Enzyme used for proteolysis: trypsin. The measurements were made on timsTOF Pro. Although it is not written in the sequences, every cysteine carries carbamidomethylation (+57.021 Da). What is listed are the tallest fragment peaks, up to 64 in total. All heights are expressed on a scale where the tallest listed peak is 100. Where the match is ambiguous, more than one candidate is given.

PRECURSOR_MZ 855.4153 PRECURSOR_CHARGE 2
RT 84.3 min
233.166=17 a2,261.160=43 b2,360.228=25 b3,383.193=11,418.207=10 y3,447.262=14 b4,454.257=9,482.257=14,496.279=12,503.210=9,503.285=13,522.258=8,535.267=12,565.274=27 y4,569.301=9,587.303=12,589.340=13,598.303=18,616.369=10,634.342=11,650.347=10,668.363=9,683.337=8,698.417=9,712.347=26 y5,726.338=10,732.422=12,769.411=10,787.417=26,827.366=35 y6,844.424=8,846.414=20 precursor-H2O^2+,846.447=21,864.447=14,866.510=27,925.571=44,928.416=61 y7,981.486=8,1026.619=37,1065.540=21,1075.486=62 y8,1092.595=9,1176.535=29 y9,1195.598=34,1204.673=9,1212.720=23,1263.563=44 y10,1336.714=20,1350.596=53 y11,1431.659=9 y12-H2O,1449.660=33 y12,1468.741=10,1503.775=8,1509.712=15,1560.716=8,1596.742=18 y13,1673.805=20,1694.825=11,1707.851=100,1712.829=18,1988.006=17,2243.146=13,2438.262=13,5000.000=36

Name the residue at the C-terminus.
Arginine, symbol R.

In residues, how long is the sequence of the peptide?
A total of 14 residues.

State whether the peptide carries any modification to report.
No, there is none to report.

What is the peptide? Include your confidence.
IFVSSTFTDFFNER (prob. 0.99)

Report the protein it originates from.
DUF4062 domain-containing protein (EDS130_LOCUS40292, A0A815QK60, Adineta ricciae), residues 79 to 92 (other genes whose proteins hold it: 17).

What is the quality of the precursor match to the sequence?
theoretical_mz=855.4121; error=+3.7 ppm.